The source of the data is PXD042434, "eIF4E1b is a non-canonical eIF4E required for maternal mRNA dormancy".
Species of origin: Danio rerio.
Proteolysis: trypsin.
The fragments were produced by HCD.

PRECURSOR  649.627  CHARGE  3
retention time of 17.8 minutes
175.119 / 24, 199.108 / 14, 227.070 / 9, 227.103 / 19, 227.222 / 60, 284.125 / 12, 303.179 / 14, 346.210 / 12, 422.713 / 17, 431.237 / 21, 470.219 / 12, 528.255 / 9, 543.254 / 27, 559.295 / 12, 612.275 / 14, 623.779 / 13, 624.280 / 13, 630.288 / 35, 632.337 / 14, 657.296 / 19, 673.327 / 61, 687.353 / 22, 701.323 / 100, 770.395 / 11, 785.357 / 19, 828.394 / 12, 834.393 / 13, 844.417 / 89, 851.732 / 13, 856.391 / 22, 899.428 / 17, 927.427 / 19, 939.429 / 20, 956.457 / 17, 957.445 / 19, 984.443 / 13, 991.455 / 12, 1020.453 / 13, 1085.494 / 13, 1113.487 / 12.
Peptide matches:
1. REGAESAPEGEM[+15.9949]QQQQR: 99%
Modifications: oxidation on M12 | Intensity explained: 56% | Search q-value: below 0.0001 | Protein: Y-box-binding protein 1 (ybx1, B5DE31) | Taxon: Danio rerio | Residues whose order the peaks leave open: R1-E5, P8-E9
Peak assignments: 701.323 [b7], 673.327 [a7], 630.288 [b6], 543.254 [b5], 175.119 [y1], 687.353 [y5], 431.237 [y3], 927.427 [b9], 899.428 [a9], 956.457 [y8-64], 303.179 [y2], 612.275 [b6-18], 984.443 [b10], 1085.494 [a11], 1020.453 [y8], 624.280 [y10^2+ iso1], 623.779 [y10^2+], 834.393 [y6], 559.295 [y4], 1113.487 [b11], 284.125 [PEG internal], 770.395 [y6-64]